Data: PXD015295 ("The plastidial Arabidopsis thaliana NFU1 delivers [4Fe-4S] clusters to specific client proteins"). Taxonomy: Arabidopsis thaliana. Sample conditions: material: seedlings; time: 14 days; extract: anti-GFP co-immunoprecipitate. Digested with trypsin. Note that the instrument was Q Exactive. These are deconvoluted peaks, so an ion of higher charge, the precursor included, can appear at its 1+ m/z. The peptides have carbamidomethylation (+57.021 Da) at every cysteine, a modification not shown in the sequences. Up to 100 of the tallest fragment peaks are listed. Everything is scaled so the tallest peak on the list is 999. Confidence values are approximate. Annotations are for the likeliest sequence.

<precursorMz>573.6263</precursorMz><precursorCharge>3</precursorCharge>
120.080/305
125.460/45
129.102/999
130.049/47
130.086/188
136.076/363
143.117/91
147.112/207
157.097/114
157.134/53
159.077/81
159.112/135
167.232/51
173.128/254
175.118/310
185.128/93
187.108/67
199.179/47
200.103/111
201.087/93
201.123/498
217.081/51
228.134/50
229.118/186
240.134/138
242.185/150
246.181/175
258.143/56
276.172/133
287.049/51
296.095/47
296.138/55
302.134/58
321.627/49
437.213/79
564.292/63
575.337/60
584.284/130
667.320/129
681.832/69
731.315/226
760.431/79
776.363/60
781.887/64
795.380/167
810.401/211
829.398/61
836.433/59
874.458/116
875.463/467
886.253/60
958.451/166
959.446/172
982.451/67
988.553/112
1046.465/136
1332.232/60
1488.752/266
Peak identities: 147.112 y1, 246.181 y2, 795.380 y7, 958.451 y8, 681.832 y11(2+), 781.887 y13(2+), 810.401 y14(2+), 157.097 b2, 130.086 y1-17, 129.102 a2, 240.134 int(GSL-18), 258.143 int(GSL), 120.080 Imm-F, 136.076 Imm-Y, 959.446 y8 isotope
Plausible peptides:
- VGSLEFKYGFESEVK, probability 99%
Mods: none
Mass error: +0.4 ppm
Cleavages seen: 7 of 14
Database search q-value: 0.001
Neutral mass: 1717.857 Da
Order taken from the database: S3-L4, E5-K7, G9-E13